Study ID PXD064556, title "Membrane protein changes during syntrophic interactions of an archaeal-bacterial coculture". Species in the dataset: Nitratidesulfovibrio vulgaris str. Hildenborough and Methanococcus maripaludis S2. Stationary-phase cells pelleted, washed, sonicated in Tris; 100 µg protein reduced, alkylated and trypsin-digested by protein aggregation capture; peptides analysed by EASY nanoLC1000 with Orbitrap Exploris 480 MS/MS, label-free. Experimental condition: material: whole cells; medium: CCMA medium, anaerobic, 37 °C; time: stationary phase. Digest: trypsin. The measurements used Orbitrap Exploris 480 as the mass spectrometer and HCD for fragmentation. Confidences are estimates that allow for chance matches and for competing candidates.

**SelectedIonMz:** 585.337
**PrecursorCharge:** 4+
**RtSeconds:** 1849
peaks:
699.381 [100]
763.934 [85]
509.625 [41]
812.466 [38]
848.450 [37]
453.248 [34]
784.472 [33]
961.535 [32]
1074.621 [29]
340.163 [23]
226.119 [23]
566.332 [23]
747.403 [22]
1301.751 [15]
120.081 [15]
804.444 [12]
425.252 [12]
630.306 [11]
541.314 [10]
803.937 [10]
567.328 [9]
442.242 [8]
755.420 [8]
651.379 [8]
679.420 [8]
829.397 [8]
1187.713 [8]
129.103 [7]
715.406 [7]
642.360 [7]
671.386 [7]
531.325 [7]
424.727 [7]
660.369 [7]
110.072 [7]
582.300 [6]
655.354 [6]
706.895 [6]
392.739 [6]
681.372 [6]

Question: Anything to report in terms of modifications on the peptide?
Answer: No modification to report.

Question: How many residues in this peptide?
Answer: Residues: 21.

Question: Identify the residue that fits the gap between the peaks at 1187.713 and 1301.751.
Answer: Subtraction gives 114.038, which matches the residue mass of asparagine (N) (114.043).

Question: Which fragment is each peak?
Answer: [(129.103, "y(1)-H2O"), (226.119, "internal PQ"), (340.163, "internal PQN"), (424.727, "y(7)++"), (442.242, "b(4)"), (453.248, "internal IPQN"), (509.625, "y(13)+++"), (531.325, "y(4)"), (541.314, "b(5)"), (566.332, "y(15)+++"), (642.360, "b(6)"), (651.379, "y(11)++"), (660.369, "y(5)"), (671.386, "a(7)"), (679.420, "internal PQNIII"), (681.372, "b(7)-H2O"), (699.381, "b(7)"), (706.895, "y(12)-NH3++"), (715.406, "y(12)++"), (747.403, "y(6)"), (755.420, "y(13)-NH3++"), (763.934, "y(13)++"), (784.472, "a(8)"), (812.466, "b(8)"), (848.450, "y(7)"), (961.535, "y(8)"), (1074.621, "y(9)"), (1187.713, "y(10)"), (1301.751, "y(11)")]

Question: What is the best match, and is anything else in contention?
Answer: GRDLVTGIPQNIIITSEEVRK
Assignment confidence: 0.99